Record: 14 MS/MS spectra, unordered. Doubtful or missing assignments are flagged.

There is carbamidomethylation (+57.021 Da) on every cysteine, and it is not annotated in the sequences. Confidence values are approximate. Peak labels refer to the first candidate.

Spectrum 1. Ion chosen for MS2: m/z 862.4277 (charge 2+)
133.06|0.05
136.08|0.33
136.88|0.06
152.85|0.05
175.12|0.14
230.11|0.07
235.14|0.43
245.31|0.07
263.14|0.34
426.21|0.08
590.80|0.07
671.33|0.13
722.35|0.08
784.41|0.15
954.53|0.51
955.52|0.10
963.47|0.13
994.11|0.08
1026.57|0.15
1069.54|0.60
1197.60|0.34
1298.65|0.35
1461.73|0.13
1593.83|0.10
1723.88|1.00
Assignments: 1069.54 is y9, 954.53 is y8, 235.14 is a2, 1298.65 is y11, 1197.60 is y10, 263.14 is b2, 136.08 is imm Y, 784.41 is y6, 175.12 is y1, 671.33 is y5, 1461.73 is y12, 722.35 is y12-18^2, 426.21 is b3, 230.11 is TQ internal, 590.80 is y10-17^2
Putative IDs:
#1 VYYTQN[Deamidated]GILHMLDR | 98%
Error: +0.5 ppm | Neutral mass: 1722.841 Da

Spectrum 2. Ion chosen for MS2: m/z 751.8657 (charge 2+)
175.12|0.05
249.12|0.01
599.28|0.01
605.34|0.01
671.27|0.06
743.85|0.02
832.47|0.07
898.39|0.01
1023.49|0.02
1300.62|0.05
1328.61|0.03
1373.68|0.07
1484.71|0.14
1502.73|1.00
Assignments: 1502.73 is precursor, 1373.68 is y12, 832.47 is y7, 671.27 is b6, 1300.62 is a12, 175.12 is y1, 1328.61 is b12, 1023.49 is y9-17, 249.12 is a2, 605.34 is y5, 898.39 is b8
Putative IDs:
#1 EFSVADVQPYAVR, carrying a sodium ion in place of a proton (+21.982 Da) at an undetermined site | 40%
Neutral mass: 1501.717 Da

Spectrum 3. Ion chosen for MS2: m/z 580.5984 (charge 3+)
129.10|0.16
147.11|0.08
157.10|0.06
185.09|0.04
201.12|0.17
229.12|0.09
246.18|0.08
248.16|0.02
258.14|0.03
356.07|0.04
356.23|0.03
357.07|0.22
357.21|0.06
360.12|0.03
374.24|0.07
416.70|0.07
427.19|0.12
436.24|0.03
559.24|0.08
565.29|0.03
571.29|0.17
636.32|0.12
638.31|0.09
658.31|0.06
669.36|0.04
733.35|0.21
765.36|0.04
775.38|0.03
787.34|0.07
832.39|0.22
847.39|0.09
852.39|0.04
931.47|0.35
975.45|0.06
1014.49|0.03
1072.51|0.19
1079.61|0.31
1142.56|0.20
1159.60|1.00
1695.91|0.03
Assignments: 129.10 is y1-18, 636.32 is y6, 147.11 is y1, 559.24 is b5, 787.34 is b7, 658.31 is b6, 765.36 is y7, 852.39 is y8, 565.29 is y5, 436.24 is y4, 258.14 is b2, 248.16 is y2
Putative IDs:
#1 KEN[Deamidated]GEVETSEAESTTK | 85%
Error: -0.6 ppm | Protein match: Nuclear autoantigenic sperm protein (LOC113494711, A0A7E5VL75) | Neutral mass: 1738.773 Da

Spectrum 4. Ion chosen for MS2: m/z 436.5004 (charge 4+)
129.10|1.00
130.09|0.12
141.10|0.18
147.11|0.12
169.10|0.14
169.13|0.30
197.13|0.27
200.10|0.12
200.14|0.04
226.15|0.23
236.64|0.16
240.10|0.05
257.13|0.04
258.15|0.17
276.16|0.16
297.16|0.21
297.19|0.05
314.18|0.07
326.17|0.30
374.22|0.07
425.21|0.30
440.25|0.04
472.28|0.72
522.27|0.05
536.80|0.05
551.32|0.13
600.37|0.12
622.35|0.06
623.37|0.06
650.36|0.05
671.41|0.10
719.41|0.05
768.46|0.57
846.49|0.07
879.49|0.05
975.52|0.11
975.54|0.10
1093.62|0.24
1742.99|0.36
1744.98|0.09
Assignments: 129.10 is y1-18, 472.28 is y4, 768.46 is y7, 1742.99 is precursor, 425.21 is b4, 326.17 is PVE internal, 169.13 is PV-28 internal, 197.13 is PV internal, 1093.62 is y10, 226.15 is PK internal, 297.16 is b3, 141.10 is a2, 258.15 is y2-18, 276.16 is y2, 236.64 is y4^2, 169.10 is b2, 551.32 is PKPVE internal, 130.09 is y1-17, 147.11 is y1, 600.37 is y5, 200.10 is AQ internal, 975.52 is b9, 671.41 is y6, 846.49 is b8, 374.22 is b7^2, 297.19 is PAK internal, 522.27 is b5, 879.49 is y8-18, 650.36 is b6, 536.80 is b10^2, 200.14 is AK internal, 257.13 is QQ internal, 440.25 is y8-18^2
Putative IDs:
#1 PAQQPKPVEPAKPVEK | 99%
Error: -0.1 ppm | Neutral mass: 1741.972 Da

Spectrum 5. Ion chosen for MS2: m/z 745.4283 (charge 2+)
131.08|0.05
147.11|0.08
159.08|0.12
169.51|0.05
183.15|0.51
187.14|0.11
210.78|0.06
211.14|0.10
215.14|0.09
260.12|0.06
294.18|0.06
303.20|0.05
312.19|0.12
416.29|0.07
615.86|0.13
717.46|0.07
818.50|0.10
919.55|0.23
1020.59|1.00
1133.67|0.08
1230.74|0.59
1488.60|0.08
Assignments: 1020.59 is y10, 1230.74 is y12, 183.15 is PI-28 internal, 919.55 is y9, 615.86 is y12^2, 312.19 is TPI internal, 159.08 is b2, 187.14 is IT-28 internal, 211.14 is PI internal, 818.50 is y8, 215.14 is IT internal, 147.11 is y1, 1133.67 is y11, 416.29 is y4, 717.46 is y7, 294.18 is TPI-18 internal, 260.12 is b3, 303.20 is y3, 131.08 is a2
Putative IDs:
#1 SATPITTTTTVIGVK | 99%
Error: +1.4 ppm | Neutral mass: 1488.842 Da

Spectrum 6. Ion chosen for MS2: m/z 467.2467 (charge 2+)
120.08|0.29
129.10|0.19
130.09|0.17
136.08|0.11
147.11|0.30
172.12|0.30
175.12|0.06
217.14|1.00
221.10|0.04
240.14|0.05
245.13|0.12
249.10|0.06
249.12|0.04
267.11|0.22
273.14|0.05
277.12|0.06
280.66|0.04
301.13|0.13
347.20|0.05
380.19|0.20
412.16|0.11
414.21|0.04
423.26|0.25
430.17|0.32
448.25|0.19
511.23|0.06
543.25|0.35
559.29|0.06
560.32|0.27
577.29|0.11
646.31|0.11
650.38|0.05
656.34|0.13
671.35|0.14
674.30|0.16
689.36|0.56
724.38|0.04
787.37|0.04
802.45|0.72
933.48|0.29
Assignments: 217.14 is a2, 802.45 is y6, 689.36 is y5, 543.25 is LEHY internal, 430.17 is EHY internal, 147.11 is y1, 933.48 is precursor, 560.32 is y4, 423.26 is y3, 267.11 is EH internal, 380.19 is LEH internal, 129.10 is y1-18, 130.09 is y1-17, 674.30 is b5, 671.35 is y5-18, 301.13 is HY internal, 245.13 is b2, 646.31 is a5, 412.16 is EHY-18 internal, 136.08 is imm Y, 511.23 is b4, 249.10 is EH-18 internal, 273.14 is HY-28 internal, 414.21 is HYI internal, 280.66 is y4^2, 787.37 is b6
Putative IDs:
#1 MLEHYIK | 99%
Error: -0.1 ppm | Protein match: Dipeptidyl peptidase 3 (LOC113495042, A0A7E5VMK3) | Neutral mass: 932.479 Da

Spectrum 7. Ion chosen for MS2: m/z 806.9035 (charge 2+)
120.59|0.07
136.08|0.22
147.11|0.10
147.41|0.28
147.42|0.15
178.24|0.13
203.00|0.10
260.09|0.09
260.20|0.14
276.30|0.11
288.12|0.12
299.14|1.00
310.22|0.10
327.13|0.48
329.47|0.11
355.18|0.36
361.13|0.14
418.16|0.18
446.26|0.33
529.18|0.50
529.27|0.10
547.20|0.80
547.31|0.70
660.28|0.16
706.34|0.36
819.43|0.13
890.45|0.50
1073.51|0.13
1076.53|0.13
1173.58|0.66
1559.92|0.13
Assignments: 299.14 is a2, 1173.58 is y11, 890.45 is y9, 327.13 is b2, 355.18 is PWA internal, 706.34 is y7, 136.08 is imm Y, 1076.53 is y10, 819.43 is y8, 147.11 is y1
Putative IDs:
#1 YYLPWAITTGN[Deamidated]NAK | 65%
#2 YYLPWAITTGNN[Deamidated]AK | 30%
The fragments leave the site open.
Protein match: Ubiquinone biosynthesis protein COQ4 homolog, mitochondrial (LOC113492579, A0A7E5VCA7) | Neutral mass: 1611.792 Da

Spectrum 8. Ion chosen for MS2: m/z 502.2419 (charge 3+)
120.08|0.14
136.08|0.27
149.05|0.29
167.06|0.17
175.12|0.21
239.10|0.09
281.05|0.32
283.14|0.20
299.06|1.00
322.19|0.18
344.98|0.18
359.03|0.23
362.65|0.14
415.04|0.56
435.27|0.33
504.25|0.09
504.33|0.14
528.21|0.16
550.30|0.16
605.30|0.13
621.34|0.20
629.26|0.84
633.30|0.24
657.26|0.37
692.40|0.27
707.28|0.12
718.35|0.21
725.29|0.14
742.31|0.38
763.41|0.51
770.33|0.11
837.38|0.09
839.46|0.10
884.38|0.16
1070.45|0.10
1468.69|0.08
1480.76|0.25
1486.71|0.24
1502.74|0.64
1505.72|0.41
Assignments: 629.26 is a5, 657.26 is b5, 435.27 is y3, 175.12 is y1, 718.35 is y6-17, 621.34 is y5, 322.19 is y2, 884.38 is b7, 528.21 is b4, 550.30 is y4, 120.08 is imm F, 770.33 is b6, 1070.45 is b9
Putative IDs:
#1 ARFEELNADLFR and an aluminium ion in place of three protons (+23.958 Da), position not fixed by the fragments | 90%
Neutral mass: 1503.704 Da

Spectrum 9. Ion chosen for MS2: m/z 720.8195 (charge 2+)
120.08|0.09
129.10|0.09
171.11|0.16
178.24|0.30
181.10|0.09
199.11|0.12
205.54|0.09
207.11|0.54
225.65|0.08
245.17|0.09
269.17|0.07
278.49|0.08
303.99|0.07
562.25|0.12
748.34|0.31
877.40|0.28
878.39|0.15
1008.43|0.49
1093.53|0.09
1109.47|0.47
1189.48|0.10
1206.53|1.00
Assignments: 1206.53 is y11, 207.11 is a2, 1008.43 is y9, 1109.47 is y10, 748.34 is y7, 877.40 is y8, 171.11 is PT-28 internal, 199.11 is PT internal, 562.25 is y5, 1189.48 is y11-17, 181.10 is PT-18 internal, 129.10 is y1-18, 120.08 is imm F
Putative IDs:
#1 SFPTMESVN[Deamidated]GENK | 75%
#2 SFPTMESVNGEN[Deamidated]K | 20%
The fragments leave the site open.
Protein match: Myosin heavy chain 95F isoform X1 (LOC113500466, A0A7E5W9C5) | Neutral mass: 1439.624 Da

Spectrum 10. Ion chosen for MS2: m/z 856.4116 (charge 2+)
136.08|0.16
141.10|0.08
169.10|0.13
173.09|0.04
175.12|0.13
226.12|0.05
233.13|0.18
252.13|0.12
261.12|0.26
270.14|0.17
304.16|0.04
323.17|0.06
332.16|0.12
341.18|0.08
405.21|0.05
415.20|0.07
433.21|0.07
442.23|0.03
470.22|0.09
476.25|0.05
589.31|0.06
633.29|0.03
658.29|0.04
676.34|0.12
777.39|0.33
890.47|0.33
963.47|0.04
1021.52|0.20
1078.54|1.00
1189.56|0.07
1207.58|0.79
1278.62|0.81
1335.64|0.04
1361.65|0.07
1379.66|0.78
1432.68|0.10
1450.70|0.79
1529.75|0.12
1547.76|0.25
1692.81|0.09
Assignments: 1078.54 is y9, 1278.62 is y11, 1207.58 is y10, 1450.70 is y13, 1379.66 is y12, 890.47 is y7, 777.39 is y6, 261.12 is b2, 1547.76 is y14, 1021.52 is y8, 233.13 is a2, 270.14 is PAT internal, 136.08 is imm Y, 175.12 is y1, 169.10 is PA internal, 1529.75 is y14-18, 676.34 is y5, 252.13 is PAT-18 internal, 332.16 is b3, 1432.68 is y13-18, 470.22 is PATAE internal, 141.10 is PA-28 internal, 341.18 is PATA internal, 415.20 is b4-18, 433.21 is b4, 1189.56 is y10-18, 1361.65 is y12-18, 589.31 is y4, 405.21 is a4, 304.16 is y2, 173.09 is AT internal, 633.29 is b6
Putative IDs:
#1 YPATAEGMITSWVER at M+1 | 99%
Protein match: Dipeptidyl peptidase 3 (LOC113495042, A0A7E5VMK3) | Neutral mass: 1710.809 Da (M+1 peak)

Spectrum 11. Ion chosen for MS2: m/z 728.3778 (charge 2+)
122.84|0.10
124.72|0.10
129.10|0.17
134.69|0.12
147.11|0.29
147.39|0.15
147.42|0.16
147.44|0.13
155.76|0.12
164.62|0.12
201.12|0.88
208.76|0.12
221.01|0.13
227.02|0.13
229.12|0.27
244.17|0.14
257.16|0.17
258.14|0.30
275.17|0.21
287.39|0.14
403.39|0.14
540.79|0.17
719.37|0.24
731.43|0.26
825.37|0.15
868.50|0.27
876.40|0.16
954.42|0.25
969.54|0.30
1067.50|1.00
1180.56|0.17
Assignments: 1067.50 is b9, 201.12 is a2, 258.14 is y2-17, 969.54 is y8, 147.11 is y1, 229.12 is b2, 731.43 is y6, 954.42 is b8, 719.37 is precursor-17^2, 275.17 is y2, 540.79 is y9-17^2, 129.10 is y1-18, 257.16 is y2-18, 825.37 is b7
Putative IDs:
#1 DLEQTHTELLQK at M+1 | 99%
Protein match: Centromere-associated protein E-like isoform X1 (LOC113507252, A0A7E5X0I2) | Neutral mass: 1454.741 Da (M+1 peak)

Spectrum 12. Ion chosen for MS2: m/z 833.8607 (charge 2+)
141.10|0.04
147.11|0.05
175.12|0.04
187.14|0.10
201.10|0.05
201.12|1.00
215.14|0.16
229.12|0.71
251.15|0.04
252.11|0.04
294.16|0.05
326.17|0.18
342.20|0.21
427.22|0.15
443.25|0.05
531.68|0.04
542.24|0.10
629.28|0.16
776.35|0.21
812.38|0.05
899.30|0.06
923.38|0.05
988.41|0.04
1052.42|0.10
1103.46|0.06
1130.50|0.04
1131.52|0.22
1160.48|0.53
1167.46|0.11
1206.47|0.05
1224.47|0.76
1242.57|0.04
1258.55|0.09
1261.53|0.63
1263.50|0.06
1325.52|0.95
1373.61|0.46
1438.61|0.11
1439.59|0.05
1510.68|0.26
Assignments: 201.12 is a2, 1325.52 is y11, 1224.47 is y10, 229.12 is b2, 776.35 is y13^2, 342.20 is b3, 215.14 is IT internal, 1167.46 is y9, 1438.61 is y12, 1052.42 is y8, 187.14 is IT-28 internal, 147.11 is y1, 1206.47 is y10-18, 923.38 is y7, 443.25 is b4
Putative IDs:
#1 DIITGDEM[Dioxidation]FSDTYK | 90%
Error: -0.7 ppm | Neutral mass: 1665.707 Da

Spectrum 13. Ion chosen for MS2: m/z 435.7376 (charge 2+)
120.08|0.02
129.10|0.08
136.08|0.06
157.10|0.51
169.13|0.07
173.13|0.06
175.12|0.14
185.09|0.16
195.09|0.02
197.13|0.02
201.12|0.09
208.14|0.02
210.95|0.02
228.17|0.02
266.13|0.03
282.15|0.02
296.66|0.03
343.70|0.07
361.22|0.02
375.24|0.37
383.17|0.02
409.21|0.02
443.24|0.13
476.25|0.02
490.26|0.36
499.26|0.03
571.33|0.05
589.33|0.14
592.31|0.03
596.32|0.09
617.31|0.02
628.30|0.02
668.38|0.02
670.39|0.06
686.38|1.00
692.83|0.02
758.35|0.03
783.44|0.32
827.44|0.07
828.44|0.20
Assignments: 686.38 is y6, 157.10 is a2, 375.24 is y3, 490.26 is y4, 783.44 is y7, 185.09 is b2, 175.12 is y1, 589.33 is y5, 201.12 is LS internal, 343.70 is y6^2, 169.13 is PV-28 internal, 173.13 is LS-28 internal, 409.21 is PPVN[Deamidated] internal, 668.38 is y6-18, 197.13 is PV internal, 282.15 is b3
Putative IDs:
#1 SPPVN[Deamidated]LSR | 99%
Error: -0.0 ppm | Protein match: Microtubule-associated protein RP/EB family member 1 isoform X1 (LOC113495065, A0A7E5VMF9) | Neutral mass: 869.461 Da

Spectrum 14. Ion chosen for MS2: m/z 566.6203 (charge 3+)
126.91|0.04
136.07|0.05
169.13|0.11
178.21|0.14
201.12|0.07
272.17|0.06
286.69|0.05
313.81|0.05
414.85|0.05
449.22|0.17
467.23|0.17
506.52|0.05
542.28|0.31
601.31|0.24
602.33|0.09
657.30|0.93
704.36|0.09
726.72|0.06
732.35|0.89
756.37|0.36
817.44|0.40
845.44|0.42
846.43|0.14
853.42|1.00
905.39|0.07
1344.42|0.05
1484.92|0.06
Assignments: 853.42 is y7, 657.30 is y5, 732.35 is b6, 845.44 is b7, 817.44 is a7, 756.37 is y6, 542.28 is y4, 601.31 is b5, 704.36 is a6, 136.07 is imm Y
Putative IDs:
#1 ARPEFMLPVN[Deamidated]FYGR | 90%
Error: -0.3 ppm | Neutral mass: 1696.839 Da

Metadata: Species listed for the study: Spodoptera frugiperda and Trichoplusia ni. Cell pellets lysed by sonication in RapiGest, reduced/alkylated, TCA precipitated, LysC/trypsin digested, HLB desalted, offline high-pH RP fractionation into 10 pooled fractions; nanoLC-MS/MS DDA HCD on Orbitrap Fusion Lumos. Proteolytic enzyme: trypsin. The peak lists were processed by MaxQuant, which moves fragments of known charge to their 1+ m/z.